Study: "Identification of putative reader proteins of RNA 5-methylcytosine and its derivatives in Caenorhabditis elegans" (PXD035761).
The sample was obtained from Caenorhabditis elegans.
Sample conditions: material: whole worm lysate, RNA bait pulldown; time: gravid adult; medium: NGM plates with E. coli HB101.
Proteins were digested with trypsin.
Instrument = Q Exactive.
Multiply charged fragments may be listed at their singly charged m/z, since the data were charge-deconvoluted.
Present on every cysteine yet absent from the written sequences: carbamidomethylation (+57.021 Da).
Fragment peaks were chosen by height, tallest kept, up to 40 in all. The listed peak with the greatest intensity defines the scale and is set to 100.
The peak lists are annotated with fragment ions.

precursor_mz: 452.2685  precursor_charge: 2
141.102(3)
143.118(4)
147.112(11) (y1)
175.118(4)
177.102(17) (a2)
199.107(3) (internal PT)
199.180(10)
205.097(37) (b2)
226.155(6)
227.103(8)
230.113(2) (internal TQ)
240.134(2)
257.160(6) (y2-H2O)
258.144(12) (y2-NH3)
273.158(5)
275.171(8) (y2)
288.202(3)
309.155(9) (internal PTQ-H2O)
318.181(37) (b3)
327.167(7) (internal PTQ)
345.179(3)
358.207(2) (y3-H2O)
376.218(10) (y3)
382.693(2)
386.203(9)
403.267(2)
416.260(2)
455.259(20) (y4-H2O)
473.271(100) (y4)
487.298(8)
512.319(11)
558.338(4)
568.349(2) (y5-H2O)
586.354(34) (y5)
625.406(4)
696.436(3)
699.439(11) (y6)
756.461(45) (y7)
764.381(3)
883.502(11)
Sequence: FGLLPTQK
Assignment confidence: almost certain, 99%
Modifications: none | Molecular formula: C43H70N10O11 | Error: -0.1 ppm | Source protein: Putative H/ACA ribonucleoprotein complex subunit 3 (nola-3, Q9XVR8) | Position in protein: 52-59 | Species: Caenorhabditis elegans | Measured neutral mass: 902.522 Da